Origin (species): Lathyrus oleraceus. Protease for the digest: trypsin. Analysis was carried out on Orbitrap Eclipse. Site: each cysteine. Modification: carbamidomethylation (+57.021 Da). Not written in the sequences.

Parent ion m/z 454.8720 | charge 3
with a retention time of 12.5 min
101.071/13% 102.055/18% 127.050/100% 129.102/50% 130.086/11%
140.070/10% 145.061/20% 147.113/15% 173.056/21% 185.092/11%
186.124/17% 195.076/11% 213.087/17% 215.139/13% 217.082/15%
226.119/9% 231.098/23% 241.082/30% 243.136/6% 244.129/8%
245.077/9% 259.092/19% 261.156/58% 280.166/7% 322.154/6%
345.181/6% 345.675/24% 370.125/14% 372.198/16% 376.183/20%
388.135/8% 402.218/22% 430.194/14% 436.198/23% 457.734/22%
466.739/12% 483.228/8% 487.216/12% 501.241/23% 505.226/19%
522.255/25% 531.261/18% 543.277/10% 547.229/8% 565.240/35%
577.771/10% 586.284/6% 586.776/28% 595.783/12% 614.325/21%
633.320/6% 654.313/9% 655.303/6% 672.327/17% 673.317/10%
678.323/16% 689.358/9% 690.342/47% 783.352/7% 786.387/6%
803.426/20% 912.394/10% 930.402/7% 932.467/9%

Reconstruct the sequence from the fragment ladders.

The precursor m/z of 454.8720 at charge 3+ translates to a neutral mass of 1361.594 Da.

The y ladder begins at 19.018 (water plus a proton) and is read from the C-terminus:
y1 147.113: +128.095 = K
y2 261.156: +114.043 = N
y3 376.183: +115.027 = possibly D
y4 505.226: +129.043 = E
y5 633.320: +128.094 = K
y6 690.342: +57.022 = G
y7 803.426: +113.084 = L/I
y8 932.467: +129.041 = E
From the final y ion to the full peptide (MH+): 430.13 = residues not identified by this step

Combined: [430.13]ELGKE[115.027]NK. These steps give only the mass of each gap. L stands for leucine or isoleucine, which have the same mass.

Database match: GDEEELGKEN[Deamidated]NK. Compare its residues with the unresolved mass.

GDEE accounts for the 430.13 gap (calc. 430.134).
N[Deamidated] accounts for the 115.027 gap (calc. 115.027).
Whole peptide: calculated 1361.595 Da, measured 1361.594.

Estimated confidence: probable, 95%
Ion assignments:
y1+ 147.113
y2+ 261.156
y3+ 376.183
y4+ 505.226
y5+ 633.320
y6+ 690.342
y6++ 345.675
y7+ 803.426
y7++ 402.218
y8+ 932.467
y8++ 466.739
y9++ 531.261
y10++ 595.783
b2+ 173.056
y1-H2O+ 129.102
y1-NH3+ 130.086
y2-NH3+ 244.129
y4-H2O+ 487.216
y6-H2O+ 672.327
y6-NH3+ 673.317
y8-H2O++ 457.734
y9-H2O++ 522.255
y10-H2O++ 586.776
a2+ 145.061
GK internal 186.124
EL-CO internal 215.139
DE-CO internal 217.082
EE-CO internal 231.098
EE-H2O internal 241.082
EL internal 243.136
DE internal 245.077
EE internal 259.092
EEE-H2O internal 370.125
EEE internal 388.135
GKEN[Deamidated] internal 430.194
E immonium 102.055